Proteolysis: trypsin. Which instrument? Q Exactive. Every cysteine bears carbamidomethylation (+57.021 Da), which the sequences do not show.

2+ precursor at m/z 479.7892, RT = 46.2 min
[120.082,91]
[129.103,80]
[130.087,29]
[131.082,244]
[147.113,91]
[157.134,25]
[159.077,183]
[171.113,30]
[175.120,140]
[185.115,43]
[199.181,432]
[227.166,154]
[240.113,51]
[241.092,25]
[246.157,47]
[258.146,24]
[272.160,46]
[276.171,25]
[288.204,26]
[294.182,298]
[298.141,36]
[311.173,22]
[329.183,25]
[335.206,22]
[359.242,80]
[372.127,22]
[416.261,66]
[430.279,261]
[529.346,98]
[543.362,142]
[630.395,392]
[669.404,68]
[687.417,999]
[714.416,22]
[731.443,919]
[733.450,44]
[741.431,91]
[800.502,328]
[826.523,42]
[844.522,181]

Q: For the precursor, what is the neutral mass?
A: Evaluating 2 × (m/z − 1.00728) gives 957.564 Da.

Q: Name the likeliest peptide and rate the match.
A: SALGSLALAR (near certain, 99%)

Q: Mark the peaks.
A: 131.082 a2, 159.077 b2, 171.113 internal LG, 175.120 y1, 246.157 y2, 258.146 internal LGS, 272.160 b3, 311.173 b4-H2O, 329.183 b4, 335.206 y7-H2O 2+, 359.242 y3, 430.279 y4, 543.362 y5, 630.395 y6, 669.404 y7-H2O, 687.417 y7, 800.502 y8
Probable co-eluting peptide: ILTTLQIR [z=2] - 288.204 y2, 416.261 y3, 529.346 y4, 731.443 y6, 844.522 y7